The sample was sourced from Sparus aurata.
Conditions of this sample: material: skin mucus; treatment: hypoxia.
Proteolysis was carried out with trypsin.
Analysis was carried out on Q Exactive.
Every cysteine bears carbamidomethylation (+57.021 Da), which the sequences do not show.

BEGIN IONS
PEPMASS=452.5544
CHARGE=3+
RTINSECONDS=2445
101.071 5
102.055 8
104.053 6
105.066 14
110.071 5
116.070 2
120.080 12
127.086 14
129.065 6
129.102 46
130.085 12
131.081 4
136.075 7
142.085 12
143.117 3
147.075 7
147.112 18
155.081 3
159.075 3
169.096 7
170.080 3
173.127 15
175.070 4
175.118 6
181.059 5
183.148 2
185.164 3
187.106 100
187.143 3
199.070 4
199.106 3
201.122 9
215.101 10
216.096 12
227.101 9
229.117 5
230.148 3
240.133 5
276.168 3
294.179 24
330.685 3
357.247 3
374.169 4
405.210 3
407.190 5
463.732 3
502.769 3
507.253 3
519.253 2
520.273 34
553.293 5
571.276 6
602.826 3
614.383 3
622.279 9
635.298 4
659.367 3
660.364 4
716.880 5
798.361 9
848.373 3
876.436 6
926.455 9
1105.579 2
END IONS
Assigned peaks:
- 147.112: y1 +K
- 294.179: y2 +F
- 520.273: y4 +PE
- 635.298: y5 +D
- 798.361: y6 +Y
- 926.455: y7 +K
- 463.732: y7^2+
- 571.276: y9^2+ +SQ
- 215.101: b2 +DV
- 129.102: y1-H2O
- 130.085: y1-NH3
- 276.168: y2-H2O
- 405.210: y3-H2O
- 187.106: a2
- 199.106: internal PE-CO
- 216.096: internal SQ
- 227.101: internal PE
- 374.169: internal PEF
- 407.190: internal KYD
- 507.253: internal SQKY
- 101.071: immonium Q
- 102.055: immonium E
- 120.080: immonium F
- 136.075: immonium Y
Candidate sequences:
1. DVSQKYDPEFK (99%)
Modified residues: none; Chemical formula: C61H90N14O21; Backbone bonds with an ion: 7 of 10; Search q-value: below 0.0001; From protein: Periplakin (PPL, A0A671V0I1); Location: 338-348; Taxon: Sparus aurata; Observed mass: 1354.641 Da